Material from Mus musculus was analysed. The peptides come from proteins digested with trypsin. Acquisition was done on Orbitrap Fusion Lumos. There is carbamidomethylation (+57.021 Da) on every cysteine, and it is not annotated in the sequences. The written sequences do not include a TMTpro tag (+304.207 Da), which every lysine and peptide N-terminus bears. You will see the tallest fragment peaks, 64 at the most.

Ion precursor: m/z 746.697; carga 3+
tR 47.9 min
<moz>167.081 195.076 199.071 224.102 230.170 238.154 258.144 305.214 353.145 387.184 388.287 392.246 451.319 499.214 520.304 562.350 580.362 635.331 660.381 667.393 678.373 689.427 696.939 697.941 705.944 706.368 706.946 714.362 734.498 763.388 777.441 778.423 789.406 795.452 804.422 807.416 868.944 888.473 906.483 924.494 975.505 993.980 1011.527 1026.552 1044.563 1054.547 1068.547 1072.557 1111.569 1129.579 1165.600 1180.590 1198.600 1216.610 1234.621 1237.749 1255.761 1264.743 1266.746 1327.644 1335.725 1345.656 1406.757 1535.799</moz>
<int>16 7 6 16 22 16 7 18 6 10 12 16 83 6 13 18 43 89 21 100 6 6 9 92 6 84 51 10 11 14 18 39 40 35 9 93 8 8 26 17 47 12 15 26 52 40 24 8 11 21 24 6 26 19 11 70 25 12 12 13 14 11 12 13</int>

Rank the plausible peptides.
  SQDATVS[Phospho]PGSEQSEK (very strong, 99%)

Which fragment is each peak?
y3 667.39
b5 807.42
b3 635.33
b4 706.37
y1 451.32
b7-98 975.51
y2 580.36
b5-18 789.41
y4-17 778.42
y4 795.45
b6 906.48
y7 1068.55
y8 1165.60
b9-98 1129.58
b10-98 1216.61
y4-18 777.44
y2-18 562.35
whole tag 305.21
y5 924.49
b1 392.25
y6 1011.53
b2 520.30
y9-98 1234.62
b11-98 1345.66
DATV internal 387.18
b6-18 888.47
b8-98 1072.56
a4 678.37
PGSEQ internal 499.21